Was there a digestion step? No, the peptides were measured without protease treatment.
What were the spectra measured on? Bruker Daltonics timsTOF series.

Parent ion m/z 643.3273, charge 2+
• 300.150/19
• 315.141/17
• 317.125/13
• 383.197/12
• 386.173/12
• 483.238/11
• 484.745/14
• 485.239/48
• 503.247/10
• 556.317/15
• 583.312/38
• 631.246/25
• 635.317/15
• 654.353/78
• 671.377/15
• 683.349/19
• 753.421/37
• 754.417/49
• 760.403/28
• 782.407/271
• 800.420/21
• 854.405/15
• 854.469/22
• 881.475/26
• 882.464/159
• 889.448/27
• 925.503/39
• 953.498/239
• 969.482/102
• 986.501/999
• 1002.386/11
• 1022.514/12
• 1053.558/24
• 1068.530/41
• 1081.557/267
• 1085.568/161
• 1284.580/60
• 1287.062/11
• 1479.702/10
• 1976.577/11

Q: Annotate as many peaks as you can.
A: y6 760.403; y7 +E 889.448; y8 +P 986.501; y9 +V 1085.568; b3 +AEV 300.150; b8 882.464; b9 +A 953.498; b10 +Q 1081.557; y2-18 315.141; y8-17 969.482; y8-18^2 484.745; y8-17^2 485.239; y9-17 1068.530; b7-18^2 383.197; a8 854.469; a9 925.503; a10 1053.558; PERTV internal 583.312; PERTVA internal 654.353

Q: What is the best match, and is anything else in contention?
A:
* AEVPERTVAQW	very strong

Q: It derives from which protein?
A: Protein PEAK3 (PEAK3, Q6ZS72), residues 255 to 265.

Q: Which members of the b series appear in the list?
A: b3, b8, b9 and b10.

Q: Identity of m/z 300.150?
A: mz=300.150; ion=b3; description=the first 3 residues (AEV), charge 1+

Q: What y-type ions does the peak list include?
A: y6, y7, y8 and y9.